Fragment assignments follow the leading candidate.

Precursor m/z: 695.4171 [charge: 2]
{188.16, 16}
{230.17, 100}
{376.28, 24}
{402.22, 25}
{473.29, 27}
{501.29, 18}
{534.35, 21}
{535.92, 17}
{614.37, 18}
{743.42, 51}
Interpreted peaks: 376.28 (y1+), 534.35 (y3+), 402.22 (b2+), 501.29 (b3+), 614.37 (b4+), 743.42 (b5+), 473.29 (a3+), 230.17 (intact tag)
Rank 1: (tmt)-DGVLEITGK(tmt) (confident, 99%)
PTMs: a TMT 6/10/11-plex tag on the N-terminus and a TMT 6/10/11-plex tag on K9
Chemical formula: C56[13C]8H110N12[15N]2O19
Calculated monoisotopic mass: 1388.8281 Da
Precursor error: -6.1 ppm
Share of listed intensity explained: 90%
Cleavages seen: 6 of 8
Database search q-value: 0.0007
Species: Danio rerio
Neutral mass: 1388.820 Da
Residues the ladder does not order: D1-G2, T7-G8

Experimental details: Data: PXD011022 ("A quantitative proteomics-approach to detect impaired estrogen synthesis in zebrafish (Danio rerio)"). The sample derives from Danio rerio. Zebrafish were exposed for 21 days to the aromatase inhibitor fadrozole at 0, 0.1, 1 and 10 µg/L in a fish short-term reproduction assay to link aromatase inhibition with reproductive effects. Liver and gonad proteomes of each sex were quantified by TMT-6plex, with the dose groups and replicates pooled into one multiplexed run per tissue. Sample conditions: material: testis; time: 21 days exposure. Proteolysis was carried out with trypsin. Acquisition instrument: Q Exactive.